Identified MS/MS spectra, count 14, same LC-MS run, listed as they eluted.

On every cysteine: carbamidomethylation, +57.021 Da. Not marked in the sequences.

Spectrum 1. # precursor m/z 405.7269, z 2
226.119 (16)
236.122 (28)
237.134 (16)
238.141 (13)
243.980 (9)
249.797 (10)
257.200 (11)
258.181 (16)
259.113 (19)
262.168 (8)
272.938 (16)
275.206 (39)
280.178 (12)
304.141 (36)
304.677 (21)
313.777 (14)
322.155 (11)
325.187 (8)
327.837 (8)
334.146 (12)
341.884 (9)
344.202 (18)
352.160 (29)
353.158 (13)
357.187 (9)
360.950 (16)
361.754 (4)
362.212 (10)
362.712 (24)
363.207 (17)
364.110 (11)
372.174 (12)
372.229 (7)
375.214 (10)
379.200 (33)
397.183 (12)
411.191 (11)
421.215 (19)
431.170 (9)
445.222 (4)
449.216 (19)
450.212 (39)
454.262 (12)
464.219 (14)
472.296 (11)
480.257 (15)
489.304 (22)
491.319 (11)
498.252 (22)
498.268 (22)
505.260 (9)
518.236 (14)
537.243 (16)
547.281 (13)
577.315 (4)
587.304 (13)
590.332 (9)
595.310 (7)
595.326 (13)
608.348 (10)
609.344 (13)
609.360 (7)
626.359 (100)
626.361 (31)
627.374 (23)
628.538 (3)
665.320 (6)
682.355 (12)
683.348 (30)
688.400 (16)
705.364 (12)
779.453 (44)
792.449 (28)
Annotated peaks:
257.200,y2-H2O
258.181,y2-NH3
275.206,y2
304.141,b3-H2O
304.677,y5-H2O++
322.155,b3
352.160,int HVD
362.212,y6++
372.229,y3-H2O
421.215,b4
449.216,int PHVD
480.257,int HVDK
489.304,y4
518.236,b5-H2O
608.348,y5-H2O
609.344,y5-NH3
626.361,y5
Shortlist:
  SPHVDKK, 0.99
Chemical formula: C35H59N11O11
Calculated monoisotopic mass: 809.4396 Da
Mass error: -0.4 ppm
Matched intensity: 27%

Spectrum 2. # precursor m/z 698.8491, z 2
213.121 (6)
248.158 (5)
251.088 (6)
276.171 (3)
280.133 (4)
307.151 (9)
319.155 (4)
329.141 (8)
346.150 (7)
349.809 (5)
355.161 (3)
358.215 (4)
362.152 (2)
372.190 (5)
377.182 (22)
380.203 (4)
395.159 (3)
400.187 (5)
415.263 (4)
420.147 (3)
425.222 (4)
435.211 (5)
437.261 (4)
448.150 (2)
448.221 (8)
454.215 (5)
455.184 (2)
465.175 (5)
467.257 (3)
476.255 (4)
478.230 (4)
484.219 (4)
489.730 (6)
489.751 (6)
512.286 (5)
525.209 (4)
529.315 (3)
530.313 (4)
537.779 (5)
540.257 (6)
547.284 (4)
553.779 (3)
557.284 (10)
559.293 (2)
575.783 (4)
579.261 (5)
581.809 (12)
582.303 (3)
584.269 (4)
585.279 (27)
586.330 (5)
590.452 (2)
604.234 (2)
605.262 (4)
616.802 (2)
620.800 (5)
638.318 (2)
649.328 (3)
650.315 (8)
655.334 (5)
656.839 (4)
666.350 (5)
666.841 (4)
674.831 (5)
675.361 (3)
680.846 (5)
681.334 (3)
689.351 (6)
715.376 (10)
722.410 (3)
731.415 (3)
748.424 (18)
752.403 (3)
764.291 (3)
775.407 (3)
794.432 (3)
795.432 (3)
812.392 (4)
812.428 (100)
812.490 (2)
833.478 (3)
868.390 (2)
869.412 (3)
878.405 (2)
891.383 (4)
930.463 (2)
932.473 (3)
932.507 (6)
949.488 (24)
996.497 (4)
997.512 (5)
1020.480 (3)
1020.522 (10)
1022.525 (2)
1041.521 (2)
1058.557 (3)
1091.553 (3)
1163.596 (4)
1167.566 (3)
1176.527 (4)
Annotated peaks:
377.182,b4
448.221,b5
512.286,y5-NH3
529.315,y5
537.779,y11-NH3++
557.284,a6
581.809,y12++
585.279,b6
586.330,y6
715.376,y7
812.428,y8
868.390,b9
932.473,y9-NH3
949.488,y9
1020.522,y10
1091.553,y11
Shortlist:
  AYAAAHPEGPISGR, 0.99
Chemical formula: C61H93N19O19
Calculated monoisotopic mass: 1395.6895 Da
Mass error: -4.2 ppm
Matched intensity: 42%

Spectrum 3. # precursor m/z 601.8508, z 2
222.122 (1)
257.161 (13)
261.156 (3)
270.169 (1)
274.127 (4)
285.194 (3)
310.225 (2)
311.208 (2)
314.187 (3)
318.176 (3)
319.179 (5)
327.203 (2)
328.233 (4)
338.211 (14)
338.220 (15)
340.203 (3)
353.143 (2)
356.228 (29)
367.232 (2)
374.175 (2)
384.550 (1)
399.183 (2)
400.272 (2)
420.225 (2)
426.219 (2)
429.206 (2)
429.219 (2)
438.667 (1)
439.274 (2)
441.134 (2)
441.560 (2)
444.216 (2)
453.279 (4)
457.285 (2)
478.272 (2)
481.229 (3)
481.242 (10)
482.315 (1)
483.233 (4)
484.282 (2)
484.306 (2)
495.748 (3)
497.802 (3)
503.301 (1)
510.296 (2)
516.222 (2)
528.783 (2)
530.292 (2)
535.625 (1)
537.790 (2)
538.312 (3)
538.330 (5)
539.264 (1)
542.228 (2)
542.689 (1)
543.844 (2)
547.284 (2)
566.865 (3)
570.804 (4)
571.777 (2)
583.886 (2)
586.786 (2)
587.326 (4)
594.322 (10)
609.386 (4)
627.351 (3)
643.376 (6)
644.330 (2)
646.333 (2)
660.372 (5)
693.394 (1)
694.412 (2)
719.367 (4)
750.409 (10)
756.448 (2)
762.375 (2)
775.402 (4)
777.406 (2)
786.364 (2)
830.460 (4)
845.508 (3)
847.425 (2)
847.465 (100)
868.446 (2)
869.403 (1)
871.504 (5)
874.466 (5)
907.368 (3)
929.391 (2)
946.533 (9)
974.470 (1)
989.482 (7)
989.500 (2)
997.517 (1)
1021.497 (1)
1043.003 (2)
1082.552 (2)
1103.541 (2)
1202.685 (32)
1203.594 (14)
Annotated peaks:
257.161,b3
261.156,y3
285.194,int GKV
318.176,y4
328.233,a4
338.220,b4-H2O
356.228,b4
367.232,int PGVL
453.279,b5
481.242,y5
510.296,b6
530.292,int PGVLY
594.322,y6
693.394,y7
750.409,y8
847.465,y9
946.533,y10
1202.685,p
Shortlist:
  AGKVPGVLYGGGK, 0.99
Chemical formula: C55H91N15O15
Calculated monoisotopic mass: 1201.6819 Da
Mass error: +4.3 ppm
Matched intensity: 53%

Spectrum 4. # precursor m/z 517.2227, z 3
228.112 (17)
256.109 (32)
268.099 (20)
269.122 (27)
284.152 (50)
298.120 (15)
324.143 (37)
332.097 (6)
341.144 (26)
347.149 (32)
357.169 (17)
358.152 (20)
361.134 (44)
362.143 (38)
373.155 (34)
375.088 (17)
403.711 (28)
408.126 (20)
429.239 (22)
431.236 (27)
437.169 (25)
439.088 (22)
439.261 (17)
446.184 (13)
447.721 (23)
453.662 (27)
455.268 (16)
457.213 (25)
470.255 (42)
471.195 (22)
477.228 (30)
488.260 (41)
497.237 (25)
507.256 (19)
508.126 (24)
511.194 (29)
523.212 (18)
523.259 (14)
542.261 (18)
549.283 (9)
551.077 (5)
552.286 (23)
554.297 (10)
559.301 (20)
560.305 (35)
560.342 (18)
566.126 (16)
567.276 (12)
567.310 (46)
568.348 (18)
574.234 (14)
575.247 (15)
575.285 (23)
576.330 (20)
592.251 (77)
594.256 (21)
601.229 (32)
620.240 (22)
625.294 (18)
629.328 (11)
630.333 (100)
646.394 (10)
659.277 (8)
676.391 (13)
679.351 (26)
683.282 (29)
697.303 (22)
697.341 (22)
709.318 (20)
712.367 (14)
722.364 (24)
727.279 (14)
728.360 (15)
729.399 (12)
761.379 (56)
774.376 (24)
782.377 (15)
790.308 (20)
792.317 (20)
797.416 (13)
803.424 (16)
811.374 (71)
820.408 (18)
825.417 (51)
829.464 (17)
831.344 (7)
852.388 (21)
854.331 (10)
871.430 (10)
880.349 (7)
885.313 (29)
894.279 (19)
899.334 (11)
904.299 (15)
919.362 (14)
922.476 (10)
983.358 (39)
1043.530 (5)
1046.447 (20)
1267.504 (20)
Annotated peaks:
284.152,y4++
358.152,b3
470.255,y3
471.195,y7-NH3++
567.310,y4
574.234,b5-H2O
592.251,b5
811.374,y6
854.331,b7
919.362,b8-CH4SO
983.358,b8
Shortlist:
  HYGFSM[Oxidation]DEPWHK, 0.99
Chemical formula: C71H92N18O20S
Calculated monoisotopic mass: 1548.6456 Da
Mass error: +0.4 ppm
Matched intensity: 17%

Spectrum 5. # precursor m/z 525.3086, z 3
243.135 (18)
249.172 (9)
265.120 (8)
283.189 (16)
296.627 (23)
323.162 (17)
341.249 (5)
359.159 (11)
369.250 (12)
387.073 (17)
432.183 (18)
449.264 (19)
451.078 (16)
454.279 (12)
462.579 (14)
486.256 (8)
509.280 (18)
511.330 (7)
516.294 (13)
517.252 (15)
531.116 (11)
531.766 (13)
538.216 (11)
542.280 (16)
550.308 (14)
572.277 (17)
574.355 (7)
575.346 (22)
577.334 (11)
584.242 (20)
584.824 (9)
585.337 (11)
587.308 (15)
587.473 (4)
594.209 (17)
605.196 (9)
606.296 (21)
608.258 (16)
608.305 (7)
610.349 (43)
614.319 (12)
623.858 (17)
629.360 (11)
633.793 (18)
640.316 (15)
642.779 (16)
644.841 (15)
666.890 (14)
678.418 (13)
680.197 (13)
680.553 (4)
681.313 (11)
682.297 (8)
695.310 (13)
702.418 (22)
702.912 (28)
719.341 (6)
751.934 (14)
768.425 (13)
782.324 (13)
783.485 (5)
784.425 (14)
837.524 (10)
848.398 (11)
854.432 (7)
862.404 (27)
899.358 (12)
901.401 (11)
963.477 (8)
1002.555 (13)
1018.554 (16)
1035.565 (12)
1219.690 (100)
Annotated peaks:
369.250,int AIAI
449.264,y4
486.256,int EDIK
509.280,y9-H2O++
610.349,y11++
666.890,y12++
678.418,y6
702.418,y13++
751.934,y14++
1018.554,y9-NH3
1035.565,y9
1219.690,y11
Shortlist:
  AVAIAIEDIKTSSKK, 0.99
Chemical formula: C69H124N18O23
Calculated monoisotopic mass: 1572.9087 Da
Mass error: -3.0 ppm
Matched intensity: 27%

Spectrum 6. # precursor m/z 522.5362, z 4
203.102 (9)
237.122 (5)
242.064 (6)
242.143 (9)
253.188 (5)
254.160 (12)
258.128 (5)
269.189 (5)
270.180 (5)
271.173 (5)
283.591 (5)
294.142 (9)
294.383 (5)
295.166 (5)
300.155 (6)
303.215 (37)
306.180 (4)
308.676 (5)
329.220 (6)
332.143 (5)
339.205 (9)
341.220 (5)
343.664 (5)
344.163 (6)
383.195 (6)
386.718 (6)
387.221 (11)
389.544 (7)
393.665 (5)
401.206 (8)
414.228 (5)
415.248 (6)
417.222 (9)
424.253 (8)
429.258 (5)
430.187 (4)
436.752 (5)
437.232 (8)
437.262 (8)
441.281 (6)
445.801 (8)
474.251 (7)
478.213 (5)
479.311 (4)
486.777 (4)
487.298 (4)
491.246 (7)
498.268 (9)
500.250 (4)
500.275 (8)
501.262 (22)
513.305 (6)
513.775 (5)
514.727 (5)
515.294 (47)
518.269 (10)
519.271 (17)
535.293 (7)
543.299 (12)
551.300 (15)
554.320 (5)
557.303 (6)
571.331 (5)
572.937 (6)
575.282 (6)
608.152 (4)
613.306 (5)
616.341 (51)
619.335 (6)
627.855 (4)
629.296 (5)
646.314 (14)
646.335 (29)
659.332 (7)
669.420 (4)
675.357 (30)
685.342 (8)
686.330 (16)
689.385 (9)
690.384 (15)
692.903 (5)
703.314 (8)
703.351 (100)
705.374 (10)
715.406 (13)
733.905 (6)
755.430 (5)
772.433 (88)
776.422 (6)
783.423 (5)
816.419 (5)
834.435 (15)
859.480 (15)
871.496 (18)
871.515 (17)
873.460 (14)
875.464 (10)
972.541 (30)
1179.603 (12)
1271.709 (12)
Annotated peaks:
254.160,b2
300.155,y5-NH3++
303.215,y2
308.676,y5++
341.220,int GLGL
343.664,b6-NH3++
386.718,y7++
401.206,int GLET
417.222,b3
437.232,b8++
486.777,y9++
498.268,y4-NH3
515.294,y4
518.269,b4
551.300,y10++
616.341,y5
629.296,b5-NH3
646.335,b5
675.357,a6
685.342,b6-H2O
686.330,b6-NH3
692.903,y13++
703.351,b6
715.406,y6
772.433,y7
776.422,y15-H2O++
871.496,y8
873.460,b8
972.541,y9
1271.709,y12
Shortlist:
  RPYTQGLGLETVGVTPDKR, 0.99
Chemical formula: C91H151N27O29
Calculated monoisotopic mass: 2086.1171 Da
Mass error: -0.7 ppm
Matched intensity: 54%

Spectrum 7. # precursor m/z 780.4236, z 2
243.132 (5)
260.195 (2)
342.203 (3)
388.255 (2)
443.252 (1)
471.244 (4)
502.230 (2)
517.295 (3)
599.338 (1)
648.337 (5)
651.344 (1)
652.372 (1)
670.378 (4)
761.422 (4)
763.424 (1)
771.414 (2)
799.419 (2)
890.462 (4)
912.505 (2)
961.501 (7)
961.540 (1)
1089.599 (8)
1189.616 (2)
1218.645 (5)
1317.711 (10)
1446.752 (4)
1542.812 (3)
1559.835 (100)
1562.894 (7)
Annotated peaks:
243.132,b2
260.195,y2
342.203,b3
388.255,y3
443.252,a4
471.244,b4
502.230,int IMEQ
517.295,y4
599.338,b5
648.337,y5
652.372,b6-H2O
670.378,b6
761.422,y6
771.414,p-H2O++
799.419,b7
890.462,y7
912.505,b8
961.501,y8
1089.599,y9
1218.645,y10
1317.711,y11
1446.752,y12
1559.835,p
Shortlist:
  LEVEKAEIMEQIK, 0.99
Chemical formula: C68H118N16O23S
Calculated monoisotopic mass: 1558.8276 Da
Mass error: +3.2 ppm
Matched intensity: 92%

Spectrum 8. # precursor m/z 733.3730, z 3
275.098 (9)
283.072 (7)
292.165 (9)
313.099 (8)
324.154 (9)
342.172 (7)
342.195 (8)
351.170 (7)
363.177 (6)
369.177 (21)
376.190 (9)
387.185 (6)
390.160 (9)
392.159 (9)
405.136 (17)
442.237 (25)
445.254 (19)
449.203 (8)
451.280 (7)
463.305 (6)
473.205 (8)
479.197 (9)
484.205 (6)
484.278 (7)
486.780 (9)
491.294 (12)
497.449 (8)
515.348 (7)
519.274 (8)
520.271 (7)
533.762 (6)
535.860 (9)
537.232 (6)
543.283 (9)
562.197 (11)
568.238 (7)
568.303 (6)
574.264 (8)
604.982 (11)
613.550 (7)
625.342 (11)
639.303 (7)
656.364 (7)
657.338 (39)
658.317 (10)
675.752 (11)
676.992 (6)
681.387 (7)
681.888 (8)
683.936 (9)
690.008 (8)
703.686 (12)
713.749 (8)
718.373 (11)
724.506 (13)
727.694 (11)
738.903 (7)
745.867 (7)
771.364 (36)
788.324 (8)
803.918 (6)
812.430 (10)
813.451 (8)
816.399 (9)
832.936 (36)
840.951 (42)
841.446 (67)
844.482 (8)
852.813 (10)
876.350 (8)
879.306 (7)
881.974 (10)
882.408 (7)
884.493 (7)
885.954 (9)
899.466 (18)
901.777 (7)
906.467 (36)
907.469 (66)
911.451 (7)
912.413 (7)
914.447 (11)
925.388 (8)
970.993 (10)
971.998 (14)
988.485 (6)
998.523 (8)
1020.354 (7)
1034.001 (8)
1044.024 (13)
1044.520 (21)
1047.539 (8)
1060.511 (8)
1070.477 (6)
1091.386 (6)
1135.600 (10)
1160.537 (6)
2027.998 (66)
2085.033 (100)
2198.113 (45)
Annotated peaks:
369.177,b4-H2O
376.190,int FDL
387.185,b4
445.254,y4
463.305,int LLVH
568.303,y10++
657.338,y6
681.387,y12++
681.888,y12++ isotope
727.694,p-NH3+++
738.903,y13++
771.364,y7
803.918,y14-NH3++
812.430,y14++
840.951,y15++
841.446,y15++ isotope
899.466,y8
906.467,y16++
970.993,y17++
1034.001,y19-H2O++
1135.600,y10
2027.998,y18
2085.033,y19
2198.113,p
Shortlist:
  IGSEMGFDLLVHKNPDAQAR, 0.99
Chemical formula: C95H152N28O30S
Calculated monoisotopic mass: 2197.0950 Da
Mass error: +1.0 ppm
Matched intensity: 44%

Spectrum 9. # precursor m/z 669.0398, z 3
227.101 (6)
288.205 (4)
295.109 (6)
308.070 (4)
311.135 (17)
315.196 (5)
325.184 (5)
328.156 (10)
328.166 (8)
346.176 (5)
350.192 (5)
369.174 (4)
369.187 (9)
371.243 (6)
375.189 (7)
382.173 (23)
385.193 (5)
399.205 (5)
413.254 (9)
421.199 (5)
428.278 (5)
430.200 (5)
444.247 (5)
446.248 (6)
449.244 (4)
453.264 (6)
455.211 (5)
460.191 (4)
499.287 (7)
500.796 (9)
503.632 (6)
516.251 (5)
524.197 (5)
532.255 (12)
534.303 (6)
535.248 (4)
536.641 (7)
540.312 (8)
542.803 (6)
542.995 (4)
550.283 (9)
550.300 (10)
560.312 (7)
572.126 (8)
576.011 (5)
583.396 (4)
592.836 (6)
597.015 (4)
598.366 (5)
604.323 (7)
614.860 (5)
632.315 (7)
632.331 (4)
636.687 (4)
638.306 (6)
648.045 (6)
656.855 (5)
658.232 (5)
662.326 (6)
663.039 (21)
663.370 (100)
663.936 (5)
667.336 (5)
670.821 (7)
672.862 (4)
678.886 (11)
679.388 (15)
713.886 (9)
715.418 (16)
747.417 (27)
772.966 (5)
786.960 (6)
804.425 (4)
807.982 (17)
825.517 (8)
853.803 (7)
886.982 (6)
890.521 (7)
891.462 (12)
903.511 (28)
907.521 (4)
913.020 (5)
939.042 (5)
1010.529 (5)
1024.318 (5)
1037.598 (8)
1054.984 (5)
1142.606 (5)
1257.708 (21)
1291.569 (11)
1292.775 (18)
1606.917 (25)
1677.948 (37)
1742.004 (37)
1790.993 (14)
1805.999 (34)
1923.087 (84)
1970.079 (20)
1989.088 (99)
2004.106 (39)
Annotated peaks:
288.205,y2
311.135,b3-NH3
328.166,b3
369.187,int RPD
371.243,y3-CH4SO
382.173,b4-NH3
399.205,b4
444.247,b8-NH3++
534.303,y4
550.283,b10-NH3++
583.396,y5-CH4SO
632.315,b6-NH3
663.039,p-H2O+++
663.370,p-NH3+++
678.886,y11++
679.388,y11++ isotope
715.418,y12-CH4SO++
747.417,y12++
903.511,y15++
939.042,y16++
1037.598,y9-CH4SO
1257.708,y10
1292.775,y11-CH4SO
1606.917,y13
1677.948,y14
1805.999,y15
Shortlist:
  QAQALHVRPDLEIVM[Oxidation]LR, 0.95
Chemical formula: C87H149N27O25S
Calculated monoisotopic mass: 2004.0939 Da
Mass error: +1.8 ppm
Matched intensity: 40%

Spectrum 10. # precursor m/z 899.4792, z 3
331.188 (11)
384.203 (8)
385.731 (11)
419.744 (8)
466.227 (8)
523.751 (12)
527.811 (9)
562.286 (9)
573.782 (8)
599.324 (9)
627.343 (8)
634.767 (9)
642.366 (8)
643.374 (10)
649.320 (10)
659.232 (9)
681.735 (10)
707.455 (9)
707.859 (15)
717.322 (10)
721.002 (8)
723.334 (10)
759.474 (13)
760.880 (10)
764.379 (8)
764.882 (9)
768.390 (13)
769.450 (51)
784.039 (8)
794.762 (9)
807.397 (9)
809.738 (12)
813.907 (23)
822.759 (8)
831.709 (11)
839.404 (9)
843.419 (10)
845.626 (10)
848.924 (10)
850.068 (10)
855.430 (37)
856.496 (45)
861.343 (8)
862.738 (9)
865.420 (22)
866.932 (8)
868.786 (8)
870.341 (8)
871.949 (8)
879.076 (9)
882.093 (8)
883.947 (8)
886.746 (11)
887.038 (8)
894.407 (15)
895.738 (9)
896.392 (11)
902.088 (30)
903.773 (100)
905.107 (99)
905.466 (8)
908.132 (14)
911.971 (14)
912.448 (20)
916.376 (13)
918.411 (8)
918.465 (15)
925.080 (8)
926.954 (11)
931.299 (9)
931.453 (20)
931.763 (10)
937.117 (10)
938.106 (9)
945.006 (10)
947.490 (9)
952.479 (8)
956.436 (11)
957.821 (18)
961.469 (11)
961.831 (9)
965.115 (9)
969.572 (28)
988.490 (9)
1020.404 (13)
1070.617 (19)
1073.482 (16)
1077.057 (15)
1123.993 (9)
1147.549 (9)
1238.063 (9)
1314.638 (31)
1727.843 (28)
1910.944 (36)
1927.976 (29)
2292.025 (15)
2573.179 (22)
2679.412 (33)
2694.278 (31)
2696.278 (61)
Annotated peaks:
419.744,y9-H2O++
466.227,b8++
573.782,b10++
642.366,y13++
717.322,b6
764.379,b14++
764.882,b14++ isotope
769.450,y8
813.907,b15++
855.430,b16-H2O++
856.496,y9
911.971,b17-H2O++
912.448,b17-NH3++
931.453,b8
969.572,y10
1070.617,y11
1314.638,b12
1727.843,b16
1910.944,b18-NH3
1927.976,b18
Shortlist:
  TRDQSETINTPAVNVTLSPAAQAALK, 0.90
Chemical formula: C114H194N34O41
Calculated monoisotopic mass: 2695.4141 Da
Mass error: +0.6 ppm
Matched intensity: 28%

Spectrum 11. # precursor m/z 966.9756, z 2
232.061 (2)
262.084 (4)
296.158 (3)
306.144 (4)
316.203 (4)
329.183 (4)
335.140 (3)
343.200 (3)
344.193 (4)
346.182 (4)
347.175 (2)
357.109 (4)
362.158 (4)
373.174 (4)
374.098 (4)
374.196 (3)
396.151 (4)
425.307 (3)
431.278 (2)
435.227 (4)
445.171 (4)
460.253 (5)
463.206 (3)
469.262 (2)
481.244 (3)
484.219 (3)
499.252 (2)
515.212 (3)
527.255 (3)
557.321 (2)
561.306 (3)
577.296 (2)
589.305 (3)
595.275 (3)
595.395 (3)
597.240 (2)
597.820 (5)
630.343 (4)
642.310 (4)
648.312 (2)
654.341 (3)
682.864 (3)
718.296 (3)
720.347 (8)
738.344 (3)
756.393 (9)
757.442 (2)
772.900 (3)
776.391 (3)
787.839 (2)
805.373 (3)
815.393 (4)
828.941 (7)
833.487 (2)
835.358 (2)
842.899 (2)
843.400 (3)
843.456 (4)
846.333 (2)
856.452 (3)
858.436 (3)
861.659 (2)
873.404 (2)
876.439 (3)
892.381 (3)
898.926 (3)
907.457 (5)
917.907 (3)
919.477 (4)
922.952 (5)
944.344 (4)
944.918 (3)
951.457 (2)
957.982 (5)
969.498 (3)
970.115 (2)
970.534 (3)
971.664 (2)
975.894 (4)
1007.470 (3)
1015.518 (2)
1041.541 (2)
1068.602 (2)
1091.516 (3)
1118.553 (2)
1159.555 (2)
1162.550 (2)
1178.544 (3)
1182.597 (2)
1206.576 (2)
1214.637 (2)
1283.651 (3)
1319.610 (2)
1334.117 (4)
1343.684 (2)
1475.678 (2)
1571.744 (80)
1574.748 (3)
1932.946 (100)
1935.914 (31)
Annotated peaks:
329.183,int SLAG
344.193,b3-H2O
362.158,y3
463.206,y4
720.347,y6
756.393,b7
957.982,p-H2O++
1159.555,y11-H2O
1571.744,y15
1932.946,p
Shortlist:
  FTLPPAESLAGEKETIDD, 0.90
Chemical formula: C85H133N19O32
Calculated monoisotopic mass: 1931.9364 Da
Mass error: +0.1 ppm
Matched intensity: 42%

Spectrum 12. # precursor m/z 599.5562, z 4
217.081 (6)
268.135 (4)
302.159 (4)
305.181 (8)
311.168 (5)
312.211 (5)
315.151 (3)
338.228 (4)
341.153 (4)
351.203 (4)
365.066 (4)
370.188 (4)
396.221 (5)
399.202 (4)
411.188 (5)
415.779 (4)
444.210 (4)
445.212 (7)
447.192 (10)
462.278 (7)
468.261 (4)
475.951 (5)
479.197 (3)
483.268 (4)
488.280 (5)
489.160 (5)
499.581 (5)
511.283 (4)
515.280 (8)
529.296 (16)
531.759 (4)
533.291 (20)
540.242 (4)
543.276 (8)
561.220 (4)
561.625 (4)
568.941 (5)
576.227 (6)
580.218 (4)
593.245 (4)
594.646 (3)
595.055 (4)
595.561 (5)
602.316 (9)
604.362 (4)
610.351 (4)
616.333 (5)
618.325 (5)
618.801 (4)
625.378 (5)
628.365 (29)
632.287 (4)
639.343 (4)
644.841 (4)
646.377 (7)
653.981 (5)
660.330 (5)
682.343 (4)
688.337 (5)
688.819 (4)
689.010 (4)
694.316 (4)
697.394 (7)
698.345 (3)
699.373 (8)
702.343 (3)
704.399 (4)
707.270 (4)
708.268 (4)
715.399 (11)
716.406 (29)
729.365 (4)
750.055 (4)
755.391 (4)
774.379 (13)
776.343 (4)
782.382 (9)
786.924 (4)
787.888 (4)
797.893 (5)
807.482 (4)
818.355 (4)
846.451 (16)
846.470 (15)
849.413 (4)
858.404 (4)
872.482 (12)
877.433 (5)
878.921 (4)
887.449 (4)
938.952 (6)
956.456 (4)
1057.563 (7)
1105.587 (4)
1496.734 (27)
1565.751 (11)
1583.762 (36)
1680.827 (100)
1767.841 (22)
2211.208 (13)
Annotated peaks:
305.181,y3
499.581,y13+++
511.283,b5-H2O
515.280,y5-H2O
529.296,b5
533.291,y5
576.227,int PSFDE
595.055,p-H2O++++
610.351,b6-H2O
628.365,b6
646.377,y6
697.394,b7-H2O
707.270,int PSFDEM
715.399,b7
846.451,y8
1105.587,y10
1496.734,y13
1565.751,y14-H2O
1583.762,y14
1680.827,y15
1767.841,y16
Shortlist:
  IKETGVSPSFDEMKEALDLASK, 0.90
Chemical formula: C104H171N25O37S
Calculated monoisotopic mass: 2394.1988 Da
Mass error: -1.3 ppm
Matched intensity: 45%

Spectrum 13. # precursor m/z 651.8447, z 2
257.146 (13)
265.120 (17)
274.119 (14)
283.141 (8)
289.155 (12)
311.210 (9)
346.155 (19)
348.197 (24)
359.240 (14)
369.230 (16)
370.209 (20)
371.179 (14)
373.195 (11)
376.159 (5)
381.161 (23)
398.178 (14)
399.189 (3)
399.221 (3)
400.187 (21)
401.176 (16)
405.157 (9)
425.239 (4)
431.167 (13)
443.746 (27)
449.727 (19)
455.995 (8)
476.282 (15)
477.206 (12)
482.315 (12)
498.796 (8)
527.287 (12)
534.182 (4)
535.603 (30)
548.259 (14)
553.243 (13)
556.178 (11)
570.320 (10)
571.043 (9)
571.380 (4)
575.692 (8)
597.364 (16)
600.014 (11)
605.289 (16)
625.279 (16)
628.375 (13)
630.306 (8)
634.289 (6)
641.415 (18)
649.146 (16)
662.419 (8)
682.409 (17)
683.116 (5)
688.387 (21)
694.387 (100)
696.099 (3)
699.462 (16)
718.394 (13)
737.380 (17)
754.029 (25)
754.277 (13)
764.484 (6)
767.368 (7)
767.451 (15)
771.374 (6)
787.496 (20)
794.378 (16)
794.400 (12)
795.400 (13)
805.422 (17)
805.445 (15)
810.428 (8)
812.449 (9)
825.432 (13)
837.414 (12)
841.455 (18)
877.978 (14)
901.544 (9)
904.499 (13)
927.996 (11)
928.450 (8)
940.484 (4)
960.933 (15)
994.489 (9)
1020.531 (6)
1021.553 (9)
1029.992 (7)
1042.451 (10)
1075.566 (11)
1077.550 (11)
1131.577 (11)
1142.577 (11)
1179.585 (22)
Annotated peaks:
369.230,y3
482.315,y4
694.387,y6
841.455,y7
1075.566,y9
Shortlist:
  AGVFSFPDLPPR, 0.90
Chemical formula: C62H91N15O16
Calculated monoisotopic mass: 1301.6768 Da
Mass error: -1.5 ppm
Matched intensity: 13%

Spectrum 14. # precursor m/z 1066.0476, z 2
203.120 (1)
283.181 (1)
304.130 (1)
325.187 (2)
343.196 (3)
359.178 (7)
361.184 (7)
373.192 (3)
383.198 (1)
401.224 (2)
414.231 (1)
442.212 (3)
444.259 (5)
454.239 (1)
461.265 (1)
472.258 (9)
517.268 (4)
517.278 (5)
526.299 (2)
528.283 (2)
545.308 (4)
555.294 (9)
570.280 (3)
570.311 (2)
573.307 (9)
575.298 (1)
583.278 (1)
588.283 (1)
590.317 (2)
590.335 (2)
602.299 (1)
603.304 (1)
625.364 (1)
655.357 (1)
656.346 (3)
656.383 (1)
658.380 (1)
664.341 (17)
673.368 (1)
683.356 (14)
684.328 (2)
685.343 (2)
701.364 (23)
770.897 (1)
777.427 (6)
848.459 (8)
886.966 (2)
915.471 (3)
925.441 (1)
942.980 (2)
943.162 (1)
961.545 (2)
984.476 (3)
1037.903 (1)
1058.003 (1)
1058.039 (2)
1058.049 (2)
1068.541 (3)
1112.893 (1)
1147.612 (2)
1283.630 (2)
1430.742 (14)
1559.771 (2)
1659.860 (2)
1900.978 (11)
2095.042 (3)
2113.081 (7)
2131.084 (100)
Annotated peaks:
203.120,a2
325.187,int LTQ-H2O
343.196,int LTQ
359.178,b4
361.184,y3
472.258,b5
517.268,y5
545.308,a6
555.294,b6-H2O
573.307,b6
664.341,y6
673.368,a7
683.356,b7-H2O
684.328,b7-NH3
701.364,b7
770.897,y15-H2O++
777.427,y7
848.459,y8
886.966,y17++
915.471,y18++
961.545,y9
984.476,b10
1147.612,y11
1283.630,b13
1430.742,y14
1659.860,y16
1900.978,y19
2131.084,p
Shortlist:
  MVAGLTQPDAGEIAIFGVDAR, 0.99
Chemical formula: C93H151N25O30S
Calculated monoisotopic mass: 2130.0779 Da
Mass error: +1.3 ppm
Matched intensity: 77%

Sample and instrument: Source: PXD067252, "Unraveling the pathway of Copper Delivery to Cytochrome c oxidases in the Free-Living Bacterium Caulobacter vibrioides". Species sampled: Caulobacter vibrioides NA1000. Experimental condition: strain: NA1000; material: whole cells. Proteolytic enzyme: trypsin. Which instrument? timsTOF Pro.